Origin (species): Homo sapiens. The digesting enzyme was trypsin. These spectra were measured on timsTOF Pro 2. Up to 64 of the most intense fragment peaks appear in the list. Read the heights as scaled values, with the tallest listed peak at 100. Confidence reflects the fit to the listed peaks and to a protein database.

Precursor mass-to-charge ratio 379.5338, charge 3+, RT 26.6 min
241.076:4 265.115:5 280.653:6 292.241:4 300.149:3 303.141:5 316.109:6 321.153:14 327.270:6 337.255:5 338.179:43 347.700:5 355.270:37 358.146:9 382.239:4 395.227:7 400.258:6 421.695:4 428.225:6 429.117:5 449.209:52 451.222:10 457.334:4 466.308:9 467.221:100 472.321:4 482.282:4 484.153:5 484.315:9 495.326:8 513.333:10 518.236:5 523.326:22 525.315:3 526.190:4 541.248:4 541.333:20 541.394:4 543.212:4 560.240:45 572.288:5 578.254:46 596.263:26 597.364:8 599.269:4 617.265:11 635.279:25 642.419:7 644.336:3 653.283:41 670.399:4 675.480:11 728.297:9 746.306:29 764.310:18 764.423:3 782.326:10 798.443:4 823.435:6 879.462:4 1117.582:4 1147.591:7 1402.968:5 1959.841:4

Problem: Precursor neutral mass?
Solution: 1135.580 Da, which is the difference m/z − 1.00728 multiplied by 3.

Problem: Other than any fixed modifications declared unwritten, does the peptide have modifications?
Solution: No, none to report.

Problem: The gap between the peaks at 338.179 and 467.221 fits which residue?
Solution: Gap: 129.042 | Match: glutamate (E) | Residue mass: 129.043

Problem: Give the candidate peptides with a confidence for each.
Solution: KLLEGEEYR
How sure: 0.99

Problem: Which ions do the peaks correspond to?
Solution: 316.11: internal EGE, 321.15: y2-NH3, 327.27: a3, 337.26: b3-H2O, 338.18: y2, 355.27: b3, 449.21: y3-H2O, 467.22: y3, 484.32: b4, 513.33: a5, 523.33: b5-H2O, 541.33: b5, 578.25: y4-H2O, 596.26: y4, 635.28: y5-H2O, 653.28: y5, 764.31: y6-H2O, 782.33: y6

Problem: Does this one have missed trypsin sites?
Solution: 1, C-terminal to K1.